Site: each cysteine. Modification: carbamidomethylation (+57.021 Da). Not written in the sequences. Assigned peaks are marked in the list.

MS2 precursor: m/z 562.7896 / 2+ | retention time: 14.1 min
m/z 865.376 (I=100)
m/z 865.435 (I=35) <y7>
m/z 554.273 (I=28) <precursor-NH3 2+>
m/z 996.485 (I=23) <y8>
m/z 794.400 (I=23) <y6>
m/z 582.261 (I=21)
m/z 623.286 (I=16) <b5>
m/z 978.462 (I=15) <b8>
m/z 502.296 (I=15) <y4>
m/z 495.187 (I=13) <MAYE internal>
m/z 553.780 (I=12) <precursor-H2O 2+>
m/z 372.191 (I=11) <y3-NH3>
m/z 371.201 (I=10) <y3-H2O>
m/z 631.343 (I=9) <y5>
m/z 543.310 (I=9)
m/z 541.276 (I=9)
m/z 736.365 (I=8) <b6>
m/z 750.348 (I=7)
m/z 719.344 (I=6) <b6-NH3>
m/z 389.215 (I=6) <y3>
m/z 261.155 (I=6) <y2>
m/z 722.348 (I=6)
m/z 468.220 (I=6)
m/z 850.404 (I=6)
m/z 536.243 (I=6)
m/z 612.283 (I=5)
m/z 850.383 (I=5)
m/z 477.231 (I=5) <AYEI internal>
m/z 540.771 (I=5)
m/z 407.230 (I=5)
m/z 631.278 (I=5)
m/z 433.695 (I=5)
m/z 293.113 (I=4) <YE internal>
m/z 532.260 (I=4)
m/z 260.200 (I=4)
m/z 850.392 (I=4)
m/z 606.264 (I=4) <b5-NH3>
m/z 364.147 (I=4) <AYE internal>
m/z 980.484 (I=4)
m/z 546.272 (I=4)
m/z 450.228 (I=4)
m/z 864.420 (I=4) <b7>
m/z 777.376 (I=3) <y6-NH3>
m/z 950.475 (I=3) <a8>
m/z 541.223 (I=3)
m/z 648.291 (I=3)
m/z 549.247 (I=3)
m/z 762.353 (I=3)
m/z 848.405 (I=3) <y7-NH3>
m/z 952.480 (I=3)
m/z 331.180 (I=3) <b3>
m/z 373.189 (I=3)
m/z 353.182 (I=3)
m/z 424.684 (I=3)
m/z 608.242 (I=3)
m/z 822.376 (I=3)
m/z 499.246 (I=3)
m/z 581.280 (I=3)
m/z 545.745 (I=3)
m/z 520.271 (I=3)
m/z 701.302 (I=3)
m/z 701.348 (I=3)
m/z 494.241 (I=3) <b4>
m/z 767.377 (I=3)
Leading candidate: KMAYEIQNK (99%)
Elemental formula: C49H81N13O15S | Monoisotopic mass: 1123.5696 Da | Backbone bonds with an ion: 8 of 8 | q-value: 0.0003 | Protein match: Small ribosomal subunit protein bS6 (rpsF, A0A444VSC3) | Protein positions: 47-55 | Measured neutral mass: 1123.565 Da

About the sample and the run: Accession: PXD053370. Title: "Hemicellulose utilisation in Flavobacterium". Derived from Flavobacterium sp. F52. Sample conditions: strain: DSM2064 (UW101); material: whole cells; medium: minimal A medium with xyloglucan. Proteolysis was carried out with trypsin. Which instrument? Orbitrap Fusion.